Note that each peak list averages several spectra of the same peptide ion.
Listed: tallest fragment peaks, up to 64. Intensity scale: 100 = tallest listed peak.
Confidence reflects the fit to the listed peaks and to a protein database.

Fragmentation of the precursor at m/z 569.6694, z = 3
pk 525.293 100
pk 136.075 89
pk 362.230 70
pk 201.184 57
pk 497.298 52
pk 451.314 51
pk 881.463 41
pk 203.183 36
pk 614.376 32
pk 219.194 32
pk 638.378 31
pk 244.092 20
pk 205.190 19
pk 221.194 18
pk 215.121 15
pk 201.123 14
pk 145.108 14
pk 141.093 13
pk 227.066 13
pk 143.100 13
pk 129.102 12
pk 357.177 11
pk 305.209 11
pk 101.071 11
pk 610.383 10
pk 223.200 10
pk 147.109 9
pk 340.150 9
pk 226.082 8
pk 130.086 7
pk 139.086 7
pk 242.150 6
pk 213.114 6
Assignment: (itraq8)-GYLQDLVYK(itraq8)
Conf.: near certain
Modifications: an iTRAQ 8-plex tag on the N-terminus and an iTRAQ 8-plex tag on K9
Elemental formula: C66[13C]14H127N17[15N]2O21
Cleavages seen: 6 of 8
From protein: Thylakoid lumenal 16.5 kDa protein, chloroplastic (At4g02530, O22773)
Taxon: Arabidopsis thaliana
Peak labels: {"101.071": "immonium Q", "136.075": "immonium Y", "242.150": "internal-LQ", "244.092": "internal-QD", "305.209": "cleaved tag", "357.177": "internal-LQD", "362.230": "b1", "451.314": "y1", "497.298": "a2", "525.293": "b2", "610.383": "a3", "614.376": "y2", "638.378": "b3", "881.463": "b5"}

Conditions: Taxonomy: Arabidopsis thaliana. Fragmentation was carried out by HCD.